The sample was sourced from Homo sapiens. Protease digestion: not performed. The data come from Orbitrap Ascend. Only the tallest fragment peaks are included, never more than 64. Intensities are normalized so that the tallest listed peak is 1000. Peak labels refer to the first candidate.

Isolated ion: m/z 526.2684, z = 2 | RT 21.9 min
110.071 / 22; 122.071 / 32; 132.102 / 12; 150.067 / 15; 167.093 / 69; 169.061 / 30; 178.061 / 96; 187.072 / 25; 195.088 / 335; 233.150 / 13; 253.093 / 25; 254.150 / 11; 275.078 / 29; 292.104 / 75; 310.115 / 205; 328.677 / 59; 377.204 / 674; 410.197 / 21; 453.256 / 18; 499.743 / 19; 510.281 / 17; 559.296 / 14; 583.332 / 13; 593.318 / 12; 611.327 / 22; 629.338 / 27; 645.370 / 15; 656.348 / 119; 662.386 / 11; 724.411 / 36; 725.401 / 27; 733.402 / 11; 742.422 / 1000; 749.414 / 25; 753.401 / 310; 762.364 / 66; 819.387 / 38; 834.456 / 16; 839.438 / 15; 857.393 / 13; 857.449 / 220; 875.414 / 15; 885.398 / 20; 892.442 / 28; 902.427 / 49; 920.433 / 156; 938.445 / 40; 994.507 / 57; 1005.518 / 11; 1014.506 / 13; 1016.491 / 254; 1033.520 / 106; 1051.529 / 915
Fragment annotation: {"y1+ +L": 132.102, "y2+ +T": 233.150, "y6+": 645.370, "y7+ +P": 742.422, "y8+ +D": 857.449, "y9+ +H": 994.507, "b2+ +GH": 195.088, "b3+ +D": 310.115, "b7+": 762.364, "b8+ +G": 819.387, "b8++": 410.197, "b9+ +T": 920.433, "y7-H2O+": 724.411, "y7-NH3+": 725.401, "y8-H2O+": 839.438, "b3-H2O+": 292.104, "b9-H2O+": 902.427, "a2+": 167.093, "a9+": 892.442, "prec+": 1051.529, "int(HD)": 253.093, "int(PRAQ)": 453.256, "int(PRAQG)": 510.281, "int(PRAQGT)": 611.327, "Imm-H": 110.071}
Rank 1: GHDPRAQGTL [very strong]
Molecular formula: C43H70N16O15 | Backbone bonds with an ion: 7 of 9 | Protein: HLA class II histocompatibility antigen, DP alpha 1 chain (HLA-DPA1, P20036) | Precursor neutral mass: 1050.522 Da | Stretches of unproven order: R5-Q7